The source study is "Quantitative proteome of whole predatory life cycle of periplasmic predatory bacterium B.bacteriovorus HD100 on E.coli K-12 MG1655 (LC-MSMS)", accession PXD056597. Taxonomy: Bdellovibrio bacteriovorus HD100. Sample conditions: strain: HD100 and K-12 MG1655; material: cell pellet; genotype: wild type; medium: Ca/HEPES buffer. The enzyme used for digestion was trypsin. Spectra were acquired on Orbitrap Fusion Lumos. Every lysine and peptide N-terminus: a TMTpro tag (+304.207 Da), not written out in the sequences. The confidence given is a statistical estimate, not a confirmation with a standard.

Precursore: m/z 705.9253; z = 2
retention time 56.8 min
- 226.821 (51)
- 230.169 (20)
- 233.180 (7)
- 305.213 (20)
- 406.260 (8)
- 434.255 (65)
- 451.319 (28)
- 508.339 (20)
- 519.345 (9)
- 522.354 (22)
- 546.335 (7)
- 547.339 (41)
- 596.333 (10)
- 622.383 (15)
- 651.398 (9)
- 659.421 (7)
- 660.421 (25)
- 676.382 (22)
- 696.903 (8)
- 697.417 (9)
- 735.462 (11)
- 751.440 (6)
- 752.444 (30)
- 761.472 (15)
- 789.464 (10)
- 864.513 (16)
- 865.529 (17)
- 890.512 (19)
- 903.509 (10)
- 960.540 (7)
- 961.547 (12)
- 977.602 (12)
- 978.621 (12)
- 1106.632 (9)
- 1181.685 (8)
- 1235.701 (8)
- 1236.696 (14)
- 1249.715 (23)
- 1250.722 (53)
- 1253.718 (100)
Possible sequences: {"EIELNGK": "low", "ELELNGK": "low"}
The I/L forms fit the peaks equally well.
Observed mass: 1409.836 Da
Labelled peaks for the first candidate:
- 226.821 (51) <?>
- 230.169 (20) <?>
- 233.180 (7) <?>
- 305.213 (20) <intact tag>
- 406.260 (8) <a1>
- 434.255 (65) <b1>
- 451.319 (28) <y1>
- 508.339 (20) <y2>
- 519.345 (9) <a2>
- 522.354 (22) <?>
- 546.335 (7) <?>
- 547.339 (41) <b2>
- 596.333 (10) <?>
- 622.383 (15) <y3>
- 651.398 (9) <?>
- 659.421 (7) <?>
- 660.421 (25) <?>
- 676.382 (22) <b3>
- 696.903 (8) <?>
- 697.417 (9) <precursor-NH3 2+>
- 735.462 (11) <y4>
- 751.440 (6) <?>
- 752.444 (30) <?>
- 761.472 (15) <a4>
- 789.464 (10) <b4>
- 864.513 (16) <y5>
- 865.529 (17) <?>
- 890.512 (19) <?>
- 903.509 (10) <b5>
- 960.540 (7) <b6>
- 961.547 (12) <?>
- 977.602 (12) <y6>
- 978.621 (12) <?>
- 1106.632 (9) <?>
- 1181.685 (8) <?>
- 1235.701 (8) <?>
- 1236.696 (14) <?>
- 1249.715 (23) <?>
- 1250.722 (53) <?>
- 1253.718 (100) <?>